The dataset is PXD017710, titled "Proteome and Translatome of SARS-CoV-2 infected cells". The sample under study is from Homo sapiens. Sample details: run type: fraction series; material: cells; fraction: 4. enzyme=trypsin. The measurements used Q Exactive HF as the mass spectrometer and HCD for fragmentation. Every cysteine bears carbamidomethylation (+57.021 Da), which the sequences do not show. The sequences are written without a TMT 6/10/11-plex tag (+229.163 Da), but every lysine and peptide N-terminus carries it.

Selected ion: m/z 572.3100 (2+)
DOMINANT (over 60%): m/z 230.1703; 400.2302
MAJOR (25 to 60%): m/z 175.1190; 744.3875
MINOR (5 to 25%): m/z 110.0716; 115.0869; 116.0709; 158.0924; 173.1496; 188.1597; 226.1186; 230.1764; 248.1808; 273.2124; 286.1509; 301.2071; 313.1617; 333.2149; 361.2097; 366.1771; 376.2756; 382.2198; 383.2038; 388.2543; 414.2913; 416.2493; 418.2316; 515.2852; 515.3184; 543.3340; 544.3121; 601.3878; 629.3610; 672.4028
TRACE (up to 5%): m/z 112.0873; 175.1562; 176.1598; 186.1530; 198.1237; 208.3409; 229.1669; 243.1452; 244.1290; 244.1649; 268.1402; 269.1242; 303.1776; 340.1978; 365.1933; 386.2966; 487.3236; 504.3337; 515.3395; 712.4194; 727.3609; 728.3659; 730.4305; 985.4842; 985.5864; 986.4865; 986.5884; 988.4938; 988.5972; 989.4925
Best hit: WVNDPQR
Estimated confidence: high
Competing matches: none
Molecular formula: C48[13C]4H79N14[15N]O14
Explained intensity: 62%
Bonds covered: 6 of 6
From protein: Golgi phosphoprotein 3-like (GOLPH3L, Q9H4A5)
Location: 211-217
Protein's organism: Homo sapiens
Order taken from the database: none
Matched peaks:
112.0873	R-NH3 immonium
158.0924	y1-NH3
175.1190	y1
198.1237	int(PQ-CO)
226.1186	int(PQ)
230.1703	whole tag
286.1509	y2-NH3
303.1776	y2
382.2198	y3-H2O
383.2038	y3-NH3
388.2543	a1
400.2302	y3
416.2493	b1
487.3236	a2
515.3184	b2
629.3610	b3
727.3609	b4-NH3
728.3659	y6
744.3875	b4